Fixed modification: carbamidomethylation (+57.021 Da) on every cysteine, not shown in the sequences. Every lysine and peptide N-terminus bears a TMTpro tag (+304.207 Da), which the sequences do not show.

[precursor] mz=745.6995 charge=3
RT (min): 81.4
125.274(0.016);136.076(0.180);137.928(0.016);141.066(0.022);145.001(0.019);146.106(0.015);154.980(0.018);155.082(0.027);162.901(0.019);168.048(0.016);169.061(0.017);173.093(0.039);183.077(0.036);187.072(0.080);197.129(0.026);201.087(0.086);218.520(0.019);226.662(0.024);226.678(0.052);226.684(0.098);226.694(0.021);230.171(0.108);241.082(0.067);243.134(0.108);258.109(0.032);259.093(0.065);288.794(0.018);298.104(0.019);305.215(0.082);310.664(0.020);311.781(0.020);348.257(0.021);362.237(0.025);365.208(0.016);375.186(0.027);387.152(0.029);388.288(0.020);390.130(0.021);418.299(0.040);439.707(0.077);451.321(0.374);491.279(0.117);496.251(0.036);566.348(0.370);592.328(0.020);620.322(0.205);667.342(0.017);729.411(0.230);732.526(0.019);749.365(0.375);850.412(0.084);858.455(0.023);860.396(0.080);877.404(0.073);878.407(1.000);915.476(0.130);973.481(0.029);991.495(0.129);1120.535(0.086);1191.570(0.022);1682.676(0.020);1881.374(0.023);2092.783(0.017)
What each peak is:
  136.08 Y immonium
  169.06 EG-H2O internal
  173.09 EA-CO internal
  183.08 EA-H2O internal
  187.07 EG internal
  201.09 EA internal
  241.08 EE-H2O internal
  243.13 EI internal
  258.11 AEG internal
  259.09 EE internal
  305.22 whole tag
  362.24 b1
  365.21 y3++
  387.15 EAEG internal
  451.32 y1
  491.28 b2
  566.35 y2
  592.33 a3
  620.32 b3
  729.41 y3
  749.37 b4
  850.41 a5
  858.46 y4
  860.40 b5-H2O
  878.41 b5
  915.48 y5
  973.48 b6-H2O
  991.50 b6
  1120.54 b7
  1191.57 b8
Assignment: GEEEEIEAEGEYDK
Probability correct: 99%
Mods: only the fixed ones
Share of listed intensity explained: 81%
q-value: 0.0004
Species: Rattus norvegicus
Order not fixed by the main ion series: none

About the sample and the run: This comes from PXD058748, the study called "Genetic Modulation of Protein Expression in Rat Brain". The sample material stems from Rattus norvegicus. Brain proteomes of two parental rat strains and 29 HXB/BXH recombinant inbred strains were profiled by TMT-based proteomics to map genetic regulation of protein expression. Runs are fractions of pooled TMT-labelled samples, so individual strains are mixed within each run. Sample conditions: material: whole brain. Proteolytic enzyme: trypsin. Setup: Orbitrap Fusion, HCD.